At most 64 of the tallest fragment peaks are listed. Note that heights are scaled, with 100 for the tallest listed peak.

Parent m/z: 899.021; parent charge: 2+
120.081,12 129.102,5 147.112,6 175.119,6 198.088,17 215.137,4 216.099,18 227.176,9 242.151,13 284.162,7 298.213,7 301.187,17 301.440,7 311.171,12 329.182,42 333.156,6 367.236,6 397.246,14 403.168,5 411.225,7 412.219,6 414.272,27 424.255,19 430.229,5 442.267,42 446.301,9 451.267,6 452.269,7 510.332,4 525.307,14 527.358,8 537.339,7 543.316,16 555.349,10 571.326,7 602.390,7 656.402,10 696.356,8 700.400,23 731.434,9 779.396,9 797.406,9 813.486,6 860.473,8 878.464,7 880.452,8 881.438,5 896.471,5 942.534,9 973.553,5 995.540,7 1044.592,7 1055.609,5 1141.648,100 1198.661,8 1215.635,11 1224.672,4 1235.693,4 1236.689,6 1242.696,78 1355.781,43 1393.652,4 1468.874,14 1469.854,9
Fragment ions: 1141.648 (y11), 1242.696 (y12), 1355.781 (y13), 329.182 (b4), 442.267 (b5), 414.272 (a5), 424.255 (b5-H2O), 216.099 (b3), 198.088 (b3-H2O), 301.187 (a4), 1468.874 (y14), 311.171 (b4-H2O), 656.402 (b7), 555.349 (b6), 446.301 (y4), 731.434 (y7), 227.176 (internal LL), 527.358 (y5-H2O), 860.473 (y8), 1044.592 (y10), 571.326 (y11^2+), 602.390 (y6), 537.339 (b6-H2O), 411.225 (internal PALE), 298.213 (internal ALL), 147.112 (y1), 129.102 (y1-H2O), 973.553 (y9), 1224.672 (y12-H2O), 215.137 (internal IT)
Putative IDs:
* GSALLITPALEEGVTVVK: 0.99
PTMs: none
Calculated monoisotopic mass: 1796.0295 Da
Explained intensity: 67%
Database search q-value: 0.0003
From protein: Sucrase-isomaltase, intestinal (si, A0AC58HWA7)
Residues: 1614-1631
Taxon: Danio rerio
Neutral mass: 1796.027 Da
Termini: one end was not made by the enzyme

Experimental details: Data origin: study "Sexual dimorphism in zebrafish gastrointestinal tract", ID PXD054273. Source species: Danio rerio. Experimental condition: material: gastrointestinal tract. Protein digestion was performed with trypsin. Acquisition: HCD on Q Exactive HF.